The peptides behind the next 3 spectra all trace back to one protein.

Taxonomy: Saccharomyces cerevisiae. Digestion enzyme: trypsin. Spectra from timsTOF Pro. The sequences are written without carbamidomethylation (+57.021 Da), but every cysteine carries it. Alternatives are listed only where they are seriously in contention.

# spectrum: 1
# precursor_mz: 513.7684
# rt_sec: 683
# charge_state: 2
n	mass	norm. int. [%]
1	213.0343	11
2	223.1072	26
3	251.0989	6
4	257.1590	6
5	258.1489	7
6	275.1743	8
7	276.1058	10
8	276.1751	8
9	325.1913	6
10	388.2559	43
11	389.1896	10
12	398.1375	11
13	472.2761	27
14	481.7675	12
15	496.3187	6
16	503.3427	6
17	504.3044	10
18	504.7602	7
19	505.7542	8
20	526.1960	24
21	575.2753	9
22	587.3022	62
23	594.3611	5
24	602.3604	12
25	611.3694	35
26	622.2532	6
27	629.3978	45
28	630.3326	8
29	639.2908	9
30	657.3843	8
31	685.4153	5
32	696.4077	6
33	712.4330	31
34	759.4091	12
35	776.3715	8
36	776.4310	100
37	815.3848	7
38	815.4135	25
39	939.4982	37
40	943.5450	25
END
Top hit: SYM(ox)QILQK
Conf.: 0.99
Identified fragments: 223.11 is a2; 251.10 is b2; 257.16 is y2-H2O; 258.15 is y2-NH3; 275.17 is y2; 388.26 is y3; 398.14 is b3; 481.77 is precursor-CH4SO^2+; 504.76 is precursor-H2O^2+; 526.20 is b4; 622.25 is b5-NH3; 629.40 is y5; 712.43 is y6-CH4SO; 759.41 is y6-NH3; 776.43 is y6; 939.50 is y7

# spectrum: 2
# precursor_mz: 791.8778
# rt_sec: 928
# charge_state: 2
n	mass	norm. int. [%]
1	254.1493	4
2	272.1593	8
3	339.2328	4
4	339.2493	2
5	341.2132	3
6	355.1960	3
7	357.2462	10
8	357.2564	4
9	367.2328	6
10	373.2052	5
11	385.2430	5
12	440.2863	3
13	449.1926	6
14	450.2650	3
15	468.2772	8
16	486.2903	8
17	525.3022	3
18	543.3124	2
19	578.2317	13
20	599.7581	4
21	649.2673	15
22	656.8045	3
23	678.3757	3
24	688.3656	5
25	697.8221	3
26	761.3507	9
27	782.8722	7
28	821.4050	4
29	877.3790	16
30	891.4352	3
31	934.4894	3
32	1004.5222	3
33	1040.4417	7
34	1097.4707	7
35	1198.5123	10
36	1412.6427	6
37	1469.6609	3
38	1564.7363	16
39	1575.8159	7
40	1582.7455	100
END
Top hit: LGTITGYDLAENCR
Conf.: 0.99
Identified fragments: 254.15 is b3-H2O; 272.16 is b3; 357.25 is a4; 367.23 is b4-H2O; 373.21 is int GTIT; 385.24 is b4; 449.19 is y3; 468.28 is b5-H2O; 486.29 is b5; 525.30 is b6-H2O; 543.31 is b6; 578.23 is y4; 599.76 is y10^2+; 649.27 is y5; 688.37 is b7-H2O; 697.82 is y12-H2O^2+; 782.87 is precursor-H2O^2+; 821.41 is b8; 877.38 is y7; 934.49 is b9; 1040.44 is y8; 1097.47 is y9; 1198.51 is y10; 1412.64 is y12; 1469.66 is y13; 1582.75 is precursor

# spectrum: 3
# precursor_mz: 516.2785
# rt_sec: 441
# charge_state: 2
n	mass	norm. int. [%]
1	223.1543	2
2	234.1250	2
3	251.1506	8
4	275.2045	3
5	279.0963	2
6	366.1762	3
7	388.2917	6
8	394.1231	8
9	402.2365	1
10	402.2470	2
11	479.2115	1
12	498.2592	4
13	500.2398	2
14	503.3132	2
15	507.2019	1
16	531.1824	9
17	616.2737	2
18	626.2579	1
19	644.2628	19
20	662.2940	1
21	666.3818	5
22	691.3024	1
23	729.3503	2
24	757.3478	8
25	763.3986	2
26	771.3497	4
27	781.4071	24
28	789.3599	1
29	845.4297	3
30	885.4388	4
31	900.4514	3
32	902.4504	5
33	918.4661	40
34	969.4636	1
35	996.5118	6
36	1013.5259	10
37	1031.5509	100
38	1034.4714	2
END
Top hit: LHDYDLKK
Conf.: 0.99
Identified fragments: 223.15 is a2; 251.15 is b2; 275.20 is y2; 279.10 is int DY; 366.18 is b3; 388.29 is y3; 394.12 is int DYD; 503.31 is y4; 531.18 is int HDYD; 616.27 is a5; 626.26 is b5-H2O; 644.26 is b5; 666.38 is y5; 729.35 is a6; 757.35 is b6; 763.40 is y6-H2O; 781.41 is y6; 885.44 is b7; 900.45 is y7-H2O; 918.47 is y7; 1031.55 is precursor

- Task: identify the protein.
  Iron transporter SMF3 (SMF3, Q12078).

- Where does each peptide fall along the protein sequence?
  SYMQILQK (3-10), LGTITGYDLAENCR (66-79), LHDYDLKK (226-233).

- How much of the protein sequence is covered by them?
  6% of the sequence (30 out of 473 residues).